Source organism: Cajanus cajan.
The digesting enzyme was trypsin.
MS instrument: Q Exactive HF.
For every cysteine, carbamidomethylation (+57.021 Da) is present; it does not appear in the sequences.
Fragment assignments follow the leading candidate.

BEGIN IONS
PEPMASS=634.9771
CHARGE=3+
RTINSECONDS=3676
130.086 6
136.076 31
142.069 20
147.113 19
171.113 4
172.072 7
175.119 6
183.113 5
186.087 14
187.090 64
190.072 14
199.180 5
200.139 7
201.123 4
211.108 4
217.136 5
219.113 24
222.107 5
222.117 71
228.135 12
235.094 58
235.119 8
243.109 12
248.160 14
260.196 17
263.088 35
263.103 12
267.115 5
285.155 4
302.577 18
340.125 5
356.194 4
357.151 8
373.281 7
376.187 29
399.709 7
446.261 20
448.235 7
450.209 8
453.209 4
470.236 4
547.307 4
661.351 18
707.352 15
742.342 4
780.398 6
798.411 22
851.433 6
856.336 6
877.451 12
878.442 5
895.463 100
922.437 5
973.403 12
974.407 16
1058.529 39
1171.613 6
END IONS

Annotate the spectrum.
130.09,y1-NH3
136.08,Imm-Y
147.11,y1
172.07,internal GN
186.09,internal NA
200.14,internal LN-CO
228.14,internal LN
235.09,a2
235.12,internal PH
243.11,internal NAG
248.16,y2
263.09,b2
285.16,internal GNI
356.19,internal LNAG
357.15,internal NAGN
399.71,y7²⁺
446.26,y4
448.24,y8²⁺
450.21,internal PHNT
547.31,y5
661.35,y6
707.35,y13²⁺
780.40,y7-H2O
798.41,y7
877.45,y8-H2O
878.44,y8-NH3
895.46,y8
1058.53,y9
1171.61,y10

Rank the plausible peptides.
MMLNAGNIYPHNTPTTK, 99%

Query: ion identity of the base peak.
The ion observed at m/z 895.463 is y8. It represents the last 8 residues (PHNTPTTK), charge 1+.